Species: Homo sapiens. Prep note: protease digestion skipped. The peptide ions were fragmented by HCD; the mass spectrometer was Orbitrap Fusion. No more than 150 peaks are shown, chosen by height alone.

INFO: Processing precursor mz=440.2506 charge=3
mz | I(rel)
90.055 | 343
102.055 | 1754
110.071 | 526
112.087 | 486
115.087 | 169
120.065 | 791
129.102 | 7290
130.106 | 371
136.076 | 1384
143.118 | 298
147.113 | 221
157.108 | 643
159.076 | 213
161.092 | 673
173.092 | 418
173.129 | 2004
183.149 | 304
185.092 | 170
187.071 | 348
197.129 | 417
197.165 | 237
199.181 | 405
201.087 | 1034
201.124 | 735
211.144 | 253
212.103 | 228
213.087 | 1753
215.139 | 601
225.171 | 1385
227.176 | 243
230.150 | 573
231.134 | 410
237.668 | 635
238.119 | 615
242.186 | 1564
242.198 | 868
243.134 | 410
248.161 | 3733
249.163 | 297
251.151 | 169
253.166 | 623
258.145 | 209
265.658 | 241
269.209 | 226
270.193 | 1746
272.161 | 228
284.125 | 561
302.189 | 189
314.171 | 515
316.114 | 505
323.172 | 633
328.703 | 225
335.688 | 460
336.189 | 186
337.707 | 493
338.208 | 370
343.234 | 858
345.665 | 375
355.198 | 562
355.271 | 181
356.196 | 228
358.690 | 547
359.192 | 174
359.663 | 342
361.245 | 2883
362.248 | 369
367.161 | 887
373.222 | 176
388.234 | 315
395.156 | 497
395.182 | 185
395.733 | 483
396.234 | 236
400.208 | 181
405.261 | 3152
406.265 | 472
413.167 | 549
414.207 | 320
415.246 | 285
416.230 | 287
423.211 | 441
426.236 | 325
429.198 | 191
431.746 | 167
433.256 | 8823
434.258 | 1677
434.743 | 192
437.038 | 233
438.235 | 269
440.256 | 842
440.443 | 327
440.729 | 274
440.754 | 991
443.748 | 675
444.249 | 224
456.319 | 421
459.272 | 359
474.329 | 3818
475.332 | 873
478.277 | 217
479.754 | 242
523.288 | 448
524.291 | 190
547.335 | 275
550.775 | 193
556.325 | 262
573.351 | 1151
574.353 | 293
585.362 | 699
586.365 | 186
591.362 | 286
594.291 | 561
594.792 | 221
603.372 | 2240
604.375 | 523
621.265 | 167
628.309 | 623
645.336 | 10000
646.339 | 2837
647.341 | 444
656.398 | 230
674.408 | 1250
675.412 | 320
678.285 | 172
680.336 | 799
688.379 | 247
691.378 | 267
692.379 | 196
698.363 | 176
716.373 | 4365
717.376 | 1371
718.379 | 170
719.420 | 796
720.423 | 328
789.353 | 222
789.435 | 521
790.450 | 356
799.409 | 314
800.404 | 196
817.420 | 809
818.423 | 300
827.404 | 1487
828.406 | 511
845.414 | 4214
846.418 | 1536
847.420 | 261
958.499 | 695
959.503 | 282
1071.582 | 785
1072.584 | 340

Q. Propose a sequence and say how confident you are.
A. RLYPDAEIIKT
Estimated probability: 0.99

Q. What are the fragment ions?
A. 102.06 = y1-H2O; 112.09 = immonium R-NH3; 120.07 = y1; 136.08 = immonium Y; 159.08 = internal DA-CO; 173.09 = internal AE-CO; 185.09 = internal PD-CO; 187.07 = internal DA; 199.18 = internal II-CO; 201.09 = internal AE; 213.09 = internal PD; 215.14 = internal EI-CO; 227.18 = internal II; 230.15 = y2-H2O; 231.13 = y2-NH3; 237.67 = y4^2; 242.19 = internal IK; 242.20 = a2; 243.13 = internal EI; 248.16 = y2; 249.16 = y2+i; 253.17 = b2-NH3; 265.66 = b4^2; 270.19 = b2; 284.13 = internal PDA; 302.19 = y5^2; 314.17 = internal AEI; 316.11 = internal DAE; 323.17 = b5^2; 328.70 = y6-H2O^2; 337.71 = y6^2; 338.21 = y6^2+i; 343.23 = y3-H2O; 355.27 = internal IIK; 358.69 = b6^2; 359.19 = b6^2+i; 361.25 = y3; 362.25 = y3+i; 405.26 = a3; 406.27 = a3+i; 413.17 = internal PDAE; 414.21 = b7-H2O^2; 415.25 = b3-H2O; 416.23 = b3-NH3; 423.21 = b7^2; 429.20 = internal DAEI; 433.26 = b3; 434.26 = b3+i; 434.74 = y8-H2O^2; 443.75 = y8^2; 444.25 = y8^2+i; 456.32 = y4-H2O; 474.33 = y4; 475.33 = y4+i; 479.75 = b8^2; 585.36 = y5-H2O; 586.37 = y5-H2O+i; 603.37 = y5; 604.38 = y5+i; 628.31 = b5-NH3; 645.34 = b5; 646.34 = b5+i; 647.34 = b5+2i; 656.40 = y6-H2O; 674.41 = y6; 675.41 = y6+i; 688.38 = a6; 698.36 = b6-H2O; 716.37 = b6; 717.38 = b6+i; 718.38 = b6+2i; 789.44 = y7; 817.42 = a7; 818.42 = a7+i; 827.40 = b7-H2O; 828.41 = b7-H2O+i; 845.41 = b7; 846.42 = b7+i; 847.42 = b7+2i; 958.50 = b8; 959.50 = b8+i; 1071.58 = b9; 1072.58 = b9+i

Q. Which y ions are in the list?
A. y1, y2, y3, y4, y5, y6, y7 and y8.

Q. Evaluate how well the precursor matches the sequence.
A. +0.5 ppm, based on a calculated m/z of 440.2504.

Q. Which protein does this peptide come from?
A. Histone-lysine N-methyltransferase NSD3 (NSD3, Q9BZ95), residues 1142 to 1152.

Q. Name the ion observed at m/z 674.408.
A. The ion y6 gives the peak at m/z 674.408; it corresponds to the last 6 residues (AEIIKT), charge 1+.